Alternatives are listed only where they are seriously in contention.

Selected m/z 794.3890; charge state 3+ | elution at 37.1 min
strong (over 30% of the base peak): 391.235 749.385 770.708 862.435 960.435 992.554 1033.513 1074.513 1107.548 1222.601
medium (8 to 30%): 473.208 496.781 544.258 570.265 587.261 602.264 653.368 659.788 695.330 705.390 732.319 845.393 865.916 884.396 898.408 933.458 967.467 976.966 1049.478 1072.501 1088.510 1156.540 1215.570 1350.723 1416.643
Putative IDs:
1. APM[Oxidation]IDNPEFKDDPELYVFPK (confidence 90%)
Modified residues: oxidation on M3; Molecular formula: C110H161N23O34S; Calculated mass: 2380.1297 Da; Precursor mass error: +6.5 ppm; Cleavages seen: 9 of 19; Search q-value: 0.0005; Stretches of unproven order: P2-M3, D5-N6, P7-E8, F9-K10, P13-L15, Y16-V17, F18-K20
Labelled peaks: y19^3 = 770.708, y8 = 992.554, y17^2 = 1033.513, y3 = 391.235, y14^2 = 862.435, y10 = 1222.601, y12^2 = 749.385, y16^2 = 976.966, PEFKDD internal = 732.319, y8^2 = 496.781, y5 = 653.368, b8 = 884.396, PM[Oxidation]ID internal = 473.208

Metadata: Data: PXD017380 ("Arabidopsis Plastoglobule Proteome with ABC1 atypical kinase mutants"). The specimen is from Arabidopsis thaliana. Cleaved with trypsin. For these measurements the instrument was Q Exactive.